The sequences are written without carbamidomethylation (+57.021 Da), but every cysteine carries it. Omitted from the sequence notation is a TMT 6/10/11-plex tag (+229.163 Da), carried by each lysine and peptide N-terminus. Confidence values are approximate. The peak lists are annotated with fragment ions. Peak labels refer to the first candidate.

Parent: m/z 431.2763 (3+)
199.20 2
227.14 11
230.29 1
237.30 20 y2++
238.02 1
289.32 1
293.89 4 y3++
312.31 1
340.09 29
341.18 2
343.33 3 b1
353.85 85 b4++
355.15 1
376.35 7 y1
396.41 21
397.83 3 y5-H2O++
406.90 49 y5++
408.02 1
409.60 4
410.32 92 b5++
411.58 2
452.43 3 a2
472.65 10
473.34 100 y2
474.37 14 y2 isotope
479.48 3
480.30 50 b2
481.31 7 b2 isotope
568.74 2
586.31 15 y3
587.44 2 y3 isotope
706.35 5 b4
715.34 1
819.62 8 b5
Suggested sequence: IHPEIPK - likely; else LHPELPK - long shot
Neutral mass: 1290.807 Da

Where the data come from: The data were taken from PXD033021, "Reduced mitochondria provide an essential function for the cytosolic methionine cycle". Sample from Paratrimastix pyriformis. The sample: material: cells; tmt channels: differential centrifugation subcellular fractions (LOPIT). The digesting enzyme was trypsin. Spectra from Orbitrap Fusion, fragmentation method CID. Fragments were measured at unit resolution, so match them within 0.5 m/z.